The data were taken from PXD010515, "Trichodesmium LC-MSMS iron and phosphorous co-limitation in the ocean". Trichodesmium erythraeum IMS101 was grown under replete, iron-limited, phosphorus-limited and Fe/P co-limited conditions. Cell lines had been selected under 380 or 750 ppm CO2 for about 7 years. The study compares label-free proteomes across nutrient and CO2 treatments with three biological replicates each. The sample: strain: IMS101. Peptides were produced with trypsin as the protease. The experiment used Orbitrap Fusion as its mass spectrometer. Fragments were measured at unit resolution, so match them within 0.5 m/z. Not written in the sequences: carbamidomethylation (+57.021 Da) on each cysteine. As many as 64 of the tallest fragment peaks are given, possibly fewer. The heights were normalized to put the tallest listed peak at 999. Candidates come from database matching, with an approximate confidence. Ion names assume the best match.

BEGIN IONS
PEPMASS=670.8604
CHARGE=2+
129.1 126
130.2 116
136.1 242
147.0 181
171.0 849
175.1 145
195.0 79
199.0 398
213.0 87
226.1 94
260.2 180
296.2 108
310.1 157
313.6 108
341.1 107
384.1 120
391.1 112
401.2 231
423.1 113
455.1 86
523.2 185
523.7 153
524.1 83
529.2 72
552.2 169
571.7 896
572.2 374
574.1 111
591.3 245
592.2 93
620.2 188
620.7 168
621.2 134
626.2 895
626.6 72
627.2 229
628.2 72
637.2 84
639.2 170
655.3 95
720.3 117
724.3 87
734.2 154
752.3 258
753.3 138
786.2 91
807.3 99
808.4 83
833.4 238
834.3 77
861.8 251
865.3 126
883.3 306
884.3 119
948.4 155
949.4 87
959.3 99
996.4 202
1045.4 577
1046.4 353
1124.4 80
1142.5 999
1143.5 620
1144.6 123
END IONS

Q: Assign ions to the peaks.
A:
147.0: y1 +K
260.2: y2 +L
391.1: y3 +M
591.3: y5 +SL
720.3: y6 +E
833.4: y7 +L
948.4: y8 +D
1045.4: y9 +P
523.2: y9^2+
1142.5: y10 +P
571.7: y10^2+
620.2: y11^2+ +P
199.0: b2 +TP
296.2: b3 +P
129.1: y1-H2O
171.0: a2
592.2: y5 isotope
834.3: y7 isotope
949.4: y8 isotope
1046.4: y9 isotope
1143.5: y10 isotope

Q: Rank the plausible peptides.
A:
#1 TPPPDLESLMLK	99%

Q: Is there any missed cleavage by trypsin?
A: Zero missed sites.

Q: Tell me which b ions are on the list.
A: b2 and b3.

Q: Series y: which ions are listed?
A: y1, y2, y3, y5, y6, y7, y8, y9, y10 and y11.

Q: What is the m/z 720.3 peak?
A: At m/z 720.3: y6, corresponding to the last 6 residues (ESLMLK), charge 1+.